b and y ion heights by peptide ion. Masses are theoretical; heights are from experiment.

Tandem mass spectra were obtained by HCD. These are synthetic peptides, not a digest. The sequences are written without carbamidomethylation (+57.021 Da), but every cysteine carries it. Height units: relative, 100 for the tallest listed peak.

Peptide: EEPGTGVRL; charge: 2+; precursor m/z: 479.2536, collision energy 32
132.102/12 "y1+"
259.092/11 "b2+"
288.203/4 "y2+"
350.211/100 "y7++"
387.271/4 "y3+"
444.293/21 "y4+"
545.341/23 "y5+"
602.362/69 "y6+"
699.415/83 "y7+"

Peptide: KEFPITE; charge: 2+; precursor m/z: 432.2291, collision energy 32
148.060/100 "y1+"
249.108/91 "y2+"
258.145/12 "b2+"
405.213/54 "b3+"
459.245/6 "y4+"
502.266/35 "b4+"
615.350/34 "b5+"
716.398/6 "b6+"

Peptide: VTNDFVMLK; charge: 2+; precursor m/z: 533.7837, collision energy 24
147.113/14 "y1+"
201.123/36 "b2+"
260.197/6 "y2+"
391.237/10 "y3+"
430.193/3 "b4+"
433.726/5 "y7++"
484.250/17 "y8++"
490.306/6 "y4+"
637.374/10 "y5+"
752.401/16 "y6+"
866.444/100 "y7+"
967.492/46 "y8+"

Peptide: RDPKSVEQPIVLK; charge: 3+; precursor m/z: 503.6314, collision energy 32
147.113/37 "y1+"
249.145/3 "b4++"
260.197/25 "y2+"
272.135/100 "b2+"
285.205/5 "y5++"
292.661/4 "b5++"
342.195/5 "b6++"
359.265/10 "y3+"
369.188/7 "b3+"
406.717/5 "b7++"
470.746/20 "b8++"
472.349/2 "y4+"
497.283/19 "b4+"
519.272/13 "b9++"
569.402/35 "y5+"
570.853/6 "y10++"
575.814/25 "b10++"
584.315/5 "b5+"
619.379/25 "y11++"
625.349/17 "b11++"
681.891/2 "b12++"
683.383/5 "b6+"
697.461/6 "y6+"
812.426/5 "b7+"
826.503/20 "y7+"
925.572/5 "y8+"
940.485/8 "b8+"
1012.604/14 "y9+"
1140.699/1 "y10+"

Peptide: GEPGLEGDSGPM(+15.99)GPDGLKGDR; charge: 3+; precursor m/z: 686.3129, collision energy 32
175.119/52 "y1+"
187.071/25 "b2+"
284.124/6 "b3+"
323.188/46 "y6++"
341.146/9 "b4+"
347.167/34 "y3+"
380.701/11 "y7++"
429.227/31 "y8++"
454.230/20 "b5+"
457.738/31 "y9++"
475.262/22 "y4+"
531.256/6 "y10++"
579.782/42 "y11++"
583.272/5 "b6+"
588.346/12 "y5+"
608.293/26 "y12++"
645.368/100 "y6+"
651.809/51 "y13++"
709.322/11 "y14++"
737.833/74 "y15++"
760.395/51 "y7+"
802.354/51 "y16++"
857.448/45 "y8+"
858.896/22 "y17++"
887.407/45 "y18++"
914.469/58 "y9+"
935.934/37 "y19++"
996.427/5 "b11+"
1061.504/8 "y10+"
1158.557/6 "y11+"
1302.611/6 "y13+"